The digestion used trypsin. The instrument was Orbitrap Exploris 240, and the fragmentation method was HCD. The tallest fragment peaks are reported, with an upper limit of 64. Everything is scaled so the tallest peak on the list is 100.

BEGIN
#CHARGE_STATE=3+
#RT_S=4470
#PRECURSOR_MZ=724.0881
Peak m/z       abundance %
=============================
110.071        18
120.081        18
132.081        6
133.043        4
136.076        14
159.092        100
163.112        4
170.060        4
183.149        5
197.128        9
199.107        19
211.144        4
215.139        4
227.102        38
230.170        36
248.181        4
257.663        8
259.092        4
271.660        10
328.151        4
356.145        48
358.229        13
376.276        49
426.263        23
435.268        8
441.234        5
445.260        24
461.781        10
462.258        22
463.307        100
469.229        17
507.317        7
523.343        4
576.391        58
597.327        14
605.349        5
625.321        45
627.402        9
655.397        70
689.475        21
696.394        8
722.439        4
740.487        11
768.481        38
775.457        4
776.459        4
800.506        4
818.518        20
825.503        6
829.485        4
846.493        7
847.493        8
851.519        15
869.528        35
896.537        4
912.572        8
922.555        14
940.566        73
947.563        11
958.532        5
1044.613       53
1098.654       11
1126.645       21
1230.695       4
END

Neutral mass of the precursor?
With 1.00728 as the proton mass, (m/z − 1.00728) × 3 = 2169.242 Da.

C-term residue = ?
Lysine (K).

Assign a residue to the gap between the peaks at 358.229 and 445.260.
Spacing 87.031 -> serine (S), residue mass 87.032.

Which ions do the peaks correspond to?
463.307 -> y2, 159.092 -> W immonium, 940.566 -> b7, 655.397 -> b4, 576.391 -> y3, 1044.613 -> y7, 376.276 -> y1, 356.145 -> internal-PEE, 768.481 -> b5, 227.102 -> internal-PE, 230.170 -> cleaved tag, 869.528 -> b6, 445.260 -> b2, 1126.645 -> b8, 689.475 -> y4, 818.518 -> y5, 199.107 -> internal-PE-CO, 469.229 -> internal-PEEL, 851.519 -> b6-H2O, 922.555 -> b7-H2O, 358.229 -> b1, 947.563 -> y6, 740.487 -> a5, 1098.654 -> a8, 627.402 -> a4, 197.128 -> internal-IT-H2O, 912.572 -> a7, 183.149 -> internal-PL-CO, 259.092 -> internal-EE, 215.139 -> internal-IT, 211.144 -> internal-PL, 1230.695 -> y8, 800.506 -> y5-H2O

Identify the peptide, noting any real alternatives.
(tmt)-QSPLITAWPEELISK(tmt), 0.99

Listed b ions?
b1, b2, b4, b5, b6, b7 and b8.